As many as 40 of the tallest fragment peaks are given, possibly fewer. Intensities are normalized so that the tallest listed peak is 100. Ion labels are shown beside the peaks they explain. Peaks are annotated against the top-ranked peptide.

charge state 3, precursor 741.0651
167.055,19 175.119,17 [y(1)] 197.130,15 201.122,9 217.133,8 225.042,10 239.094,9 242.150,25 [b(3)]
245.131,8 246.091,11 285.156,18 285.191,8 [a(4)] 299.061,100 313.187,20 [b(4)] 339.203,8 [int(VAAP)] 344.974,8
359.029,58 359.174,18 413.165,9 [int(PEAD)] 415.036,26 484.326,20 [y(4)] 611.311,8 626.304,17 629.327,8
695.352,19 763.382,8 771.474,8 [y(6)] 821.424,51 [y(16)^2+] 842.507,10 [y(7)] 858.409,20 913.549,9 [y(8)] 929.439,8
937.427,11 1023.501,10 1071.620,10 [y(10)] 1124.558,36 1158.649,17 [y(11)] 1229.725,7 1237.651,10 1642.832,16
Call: AAVAAPVPEADASSAAAK[Carboxymethyl]TPVIR, 0.40

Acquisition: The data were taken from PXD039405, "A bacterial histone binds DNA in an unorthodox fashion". Experimental condition: organism: Bdellovibrio bacteriovorus; material: cells; extract: whole cell extract; method: Q Exactive, HCD, 120 min gradient. The protease used was trypsin. Fragmentation was carried out by HCD.